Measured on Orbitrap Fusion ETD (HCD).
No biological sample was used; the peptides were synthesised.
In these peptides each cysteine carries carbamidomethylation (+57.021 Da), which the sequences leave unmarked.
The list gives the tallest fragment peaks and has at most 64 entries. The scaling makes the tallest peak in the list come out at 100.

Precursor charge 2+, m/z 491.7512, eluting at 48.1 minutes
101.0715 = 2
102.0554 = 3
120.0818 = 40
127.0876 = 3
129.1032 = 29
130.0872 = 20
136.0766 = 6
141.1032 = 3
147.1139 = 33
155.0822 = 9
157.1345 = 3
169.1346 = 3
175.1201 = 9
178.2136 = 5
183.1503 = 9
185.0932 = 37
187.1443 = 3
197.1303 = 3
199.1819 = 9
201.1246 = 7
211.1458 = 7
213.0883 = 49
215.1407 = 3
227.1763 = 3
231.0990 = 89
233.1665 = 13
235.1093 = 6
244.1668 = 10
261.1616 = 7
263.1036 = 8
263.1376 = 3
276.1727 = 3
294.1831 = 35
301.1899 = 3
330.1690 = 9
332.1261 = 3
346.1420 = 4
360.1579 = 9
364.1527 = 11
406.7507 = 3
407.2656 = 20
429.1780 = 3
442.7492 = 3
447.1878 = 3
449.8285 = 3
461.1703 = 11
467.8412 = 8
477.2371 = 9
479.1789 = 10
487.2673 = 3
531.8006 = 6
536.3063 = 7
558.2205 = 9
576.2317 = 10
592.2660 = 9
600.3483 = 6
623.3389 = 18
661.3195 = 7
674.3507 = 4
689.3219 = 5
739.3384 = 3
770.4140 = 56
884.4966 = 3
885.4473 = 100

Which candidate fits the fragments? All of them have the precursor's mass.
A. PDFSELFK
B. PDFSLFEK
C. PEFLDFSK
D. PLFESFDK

Answer: A
b and y ions matched in the spectrum: 12 for A, 8 for B, 3 for C and 4 for D.

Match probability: 0.99
Identified fragments: 147.1139 [y1] | 294.1831 [y2] | 407.2656 [y3] | 536.3063 [y4] | 623.3389 [y5] | 770.4140 [y6] | 885.4473 [y7] | 213.0883 [b2] | 360.1579 [b3] | 447.1878 [b4] | 576.2317 [b5] | 689.3219 [b6] | 129.1032 [y1-H2O] | 130.0872 [y1-NH3] | 276.1727 [y2-H2O] | 429.1780 [b4-H2O] | 558.2205 [b5-H2O] | 185.0932 [a2] | 661.3195 [a6] | 233.1665 [LF-CO internal] | 235.1093 [FS internal] | 261.1616 [LF internal] | 263.1036 [DF internal] | 330.1690 [SEL internal] | 346.1420 [FSE-H2O internal] | 364.1527 [FSE internal] | 477.2371 [FSEL internal] | 479.1789 [DFSE internal] | 102.0554 [Imm-E] | 120.0818 [Imm-F]